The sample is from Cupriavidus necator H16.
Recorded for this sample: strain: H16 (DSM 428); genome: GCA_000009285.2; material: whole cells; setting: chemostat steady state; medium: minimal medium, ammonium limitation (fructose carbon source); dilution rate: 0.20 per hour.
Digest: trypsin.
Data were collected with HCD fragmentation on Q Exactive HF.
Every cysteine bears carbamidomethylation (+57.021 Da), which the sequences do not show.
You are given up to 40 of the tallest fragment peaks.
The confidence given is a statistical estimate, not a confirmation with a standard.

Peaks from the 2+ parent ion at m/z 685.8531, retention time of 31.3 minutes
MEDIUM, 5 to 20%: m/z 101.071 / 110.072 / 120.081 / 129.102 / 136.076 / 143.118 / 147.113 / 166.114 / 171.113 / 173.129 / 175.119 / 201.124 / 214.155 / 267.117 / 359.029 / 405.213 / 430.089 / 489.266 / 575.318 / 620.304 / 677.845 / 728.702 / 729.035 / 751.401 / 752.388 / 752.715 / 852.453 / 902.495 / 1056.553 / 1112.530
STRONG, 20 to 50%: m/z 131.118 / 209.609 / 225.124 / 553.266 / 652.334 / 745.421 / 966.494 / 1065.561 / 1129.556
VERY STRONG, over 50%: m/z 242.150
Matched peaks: [(147.113, "y1 +K"), (553.266, "y5"), (652.334, "y6 +V"), (751.401, "y7 +V"), (852.453, "y8 +T"), (966.494, "y9 +N"), (1129.556, "y10 +Y"), (242.150, "b2 +IQ"), (405.213, "b3 +Y"), (620.304, "b5 +NT"), (129.102, "y1-H2O"), (489.266, "y5-CH4SO"), (902.495, "y9-CH4SO"), (1065.561, "y10-CH4SO"), (1112.530, "y10-NH3"), (225.124, "b2-NH3"), (214.155, "a2"), (173.129, "internal-TV-CO"), (201.124, "internal-TV"), (101.071, "imm(Q)"), (136.076, "imm(Y)")]
Peptide candidates: {"IQYNTVVSATM(+15.99)K": "99%"}
Modifications: oxidation on M11 | Elemental formula: C59H99N15O20S | Matched intensity: 63% | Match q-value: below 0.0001 | From protein: Leucine--tRNA ligase (leuS, Q0K707) | Location: 1204-1215 | Order taken from the database: I1-Q2, S8-M11